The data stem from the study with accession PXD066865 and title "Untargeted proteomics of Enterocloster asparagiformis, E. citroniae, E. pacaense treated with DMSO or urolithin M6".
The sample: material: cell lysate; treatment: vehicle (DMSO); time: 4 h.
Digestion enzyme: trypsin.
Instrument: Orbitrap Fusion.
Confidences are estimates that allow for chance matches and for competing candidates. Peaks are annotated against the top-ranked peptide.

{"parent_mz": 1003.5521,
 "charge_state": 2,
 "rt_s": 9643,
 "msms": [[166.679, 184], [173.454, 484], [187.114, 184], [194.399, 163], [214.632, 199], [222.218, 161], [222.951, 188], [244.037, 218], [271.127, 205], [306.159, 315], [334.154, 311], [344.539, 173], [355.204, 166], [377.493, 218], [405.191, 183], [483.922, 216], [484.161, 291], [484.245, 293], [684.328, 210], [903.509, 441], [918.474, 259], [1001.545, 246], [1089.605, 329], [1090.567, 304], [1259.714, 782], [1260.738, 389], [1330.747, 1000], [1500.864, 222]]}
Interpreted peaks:
y9 903.51
y11 +SV 1089.61
y13 +GL 1259.71
y14 +A 1330.75
y16 +GI 1500.86
b2 +WF 334.15
b3 +A 405.19
a2 306.16
Putative peptide: WFATGIAGLSVVADSLSAIK
Certainty: 90%
Elemental formula: C93H148N22O27
Share of listed intensity explained: 43%
Residues whose order the peaks leave open: W1-F2, G5-I6, G8-L9, S10-V11, V12-K20